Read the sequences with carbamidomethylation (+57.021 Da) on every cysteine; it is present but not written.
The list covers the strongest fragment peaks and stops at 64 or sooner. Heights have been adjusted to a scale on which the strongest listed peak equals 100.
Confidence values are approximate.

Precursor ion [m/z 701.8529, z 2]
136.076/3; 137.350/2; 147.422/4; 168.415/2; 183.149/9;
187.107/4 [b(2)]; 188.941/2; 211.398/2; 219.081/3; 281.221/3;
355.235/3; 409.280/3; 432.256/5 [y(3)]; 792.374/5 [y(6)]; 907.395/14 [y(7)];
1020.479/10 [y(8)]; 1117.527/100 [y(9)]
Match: VSVPIDMNDREK
Posterior probability: 0.99
Other possibilities: -
PTMs: none
Elemental formula: C58H99N17O21S
Theoretical neutral mass: 1401.6922 Da
Mass error: -0.7 ppm
Matched intensity: 80%
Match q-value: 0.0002
Source protein: T-complex protein 1 subunit gamma (LOC113503333, A0A7E5WJN2)
Species: Trichoplusia ni
Precursor neutral mass: 1401.691 Da

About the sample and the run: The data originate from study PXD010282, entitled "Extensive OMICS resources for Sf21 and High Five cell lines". Organisms in this study: Spodoptera frugiperda and Trichoplusia ni. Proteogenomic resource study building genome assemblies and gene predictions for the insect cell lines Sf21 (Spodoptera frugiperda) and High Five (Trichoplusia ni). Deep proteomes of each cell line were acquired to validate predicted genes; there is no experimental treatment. Recorded for this sample: strain: High Five; material: cells; extract: tryptic peptides, high pH reversed-phase prefractionated; method: MaxQuant Andromeda peak list, HCD FTMS. The proteins underwent trypsin digestion. Peaks come from MaxQuant's processed lists, in which most multiply charged fragments are given as 1+.